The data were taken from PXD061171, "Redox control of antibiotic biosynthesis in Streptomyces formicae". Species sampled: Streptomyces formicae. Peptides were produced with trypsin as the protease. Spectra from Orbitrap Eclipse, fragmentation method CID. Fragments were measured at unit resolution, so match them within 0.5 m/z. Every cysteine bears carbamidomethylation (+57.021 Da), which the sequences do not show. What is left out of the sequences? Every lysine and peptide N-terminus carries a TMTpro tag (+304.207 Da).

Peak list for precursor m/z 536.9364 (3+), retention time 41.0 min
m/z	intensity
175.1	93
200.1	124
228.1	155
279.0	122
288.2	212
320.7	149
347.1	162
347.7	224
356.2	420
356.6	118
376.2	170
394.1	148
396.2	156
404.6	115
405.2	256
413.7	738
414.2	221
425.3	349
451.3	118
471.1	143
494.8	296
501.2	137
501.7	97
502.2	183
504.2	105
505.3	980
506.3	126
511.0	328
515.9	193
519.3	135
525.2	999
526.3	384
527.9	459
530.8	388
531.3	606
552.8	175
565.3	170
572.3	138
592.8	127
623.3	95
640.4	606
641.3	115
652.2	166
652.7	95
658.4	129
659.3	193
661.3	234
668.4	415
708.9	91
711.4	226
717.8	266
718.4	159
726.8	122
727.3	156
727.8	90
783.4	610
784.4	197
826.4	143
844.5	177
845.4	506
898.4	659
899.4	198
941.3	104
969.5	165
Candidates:
  AEYDDANTHLR - 0.99
Mods: only the fixed ones | Chemical formula: C62[13C]7H106N18[15N]2O24 | Monoisotopic mass: 1607.7864 Da | Share of listed intensity explained: 52% | Bonds covered: 10 of 10 | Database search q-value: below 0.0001 | Species: Streptomyces formicae | Measured neutral mass: 1607.787 Da | Order taken from the database: none
Fragment assignments:
175.1  y1
288.2  y2
320.7  y5^2
356.2  y6^2
376.2  b1
413.7  y7^2
425.3  y3
505.3  b2
506.3  b2 iso1
526.3  y4
531.3  precursor-H2O^3
552.8  y9^2
592.8  b8^2
623.3  y5-NH3
640.4  y5 or a3
661.3  b9^2
668.4  b3
708.9  b10-H2O^2
711.4  y6
717.8  b10^2
783.4  b4
784.4  b4 iso1
826.4  y7
898.4  b5
899.4  b5 iso1
969.5  b6